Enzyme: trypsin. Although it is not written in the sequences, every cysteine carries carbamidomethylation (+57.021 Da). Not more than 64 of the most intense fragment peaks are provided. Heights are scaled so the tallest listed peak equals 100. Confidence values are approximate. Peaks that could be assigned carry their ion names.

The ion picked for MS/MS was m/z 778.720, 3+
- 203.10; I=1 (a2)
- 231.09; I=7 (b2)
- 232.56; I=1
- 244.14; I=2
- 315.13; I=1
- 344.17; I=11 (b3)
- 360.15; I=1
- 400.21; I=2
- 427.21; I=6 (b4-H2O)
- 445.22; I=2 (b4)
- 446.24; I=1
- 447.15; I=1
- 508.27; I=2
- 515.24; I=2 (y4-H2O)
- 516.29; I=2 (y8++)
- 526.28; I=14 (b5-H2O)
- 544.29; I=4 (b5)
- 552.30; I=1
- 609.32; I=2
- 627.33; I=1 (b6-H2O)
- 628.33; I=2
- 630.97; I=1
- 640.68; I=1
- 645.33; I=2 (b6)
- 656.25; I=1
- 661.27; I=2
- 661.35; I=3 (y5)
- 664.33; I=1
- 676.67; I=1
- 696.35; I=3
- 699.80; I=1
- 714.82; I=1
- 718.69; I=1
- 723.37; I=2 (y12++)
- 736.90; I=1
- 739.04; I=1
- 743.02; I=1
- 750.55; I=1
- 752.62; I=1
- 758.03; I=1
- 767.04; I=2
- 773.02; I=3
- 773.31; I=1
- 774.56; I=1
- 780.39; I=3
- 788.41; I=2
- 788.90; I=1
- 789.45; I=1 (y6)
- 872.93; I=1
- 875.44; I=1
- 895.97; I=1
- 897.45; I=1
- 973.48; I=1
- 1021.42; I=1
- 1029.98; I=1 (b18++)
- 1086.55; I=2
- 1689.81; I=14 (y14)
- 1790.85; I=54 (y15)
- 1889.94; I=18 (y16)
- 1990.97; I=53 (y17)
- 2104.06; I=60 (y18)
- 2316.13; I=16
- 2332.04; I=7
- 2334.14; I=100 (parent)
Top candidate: TEITVTDEDVEAELKKEQEK
Assignment confidence: strong, 90%
Alternative assignments: none close
Chemical formula: C98H164N24O41 | Monoisotopic mass: 2333.1486 Da | Share of listed intensity explained: 81% | Bond coverage: 10 of 19 | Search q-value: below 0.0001 | Order not shown by the fragments: T1-E2, D7-E8, D9-A12, E13-L14, K16-Q18, E19-K20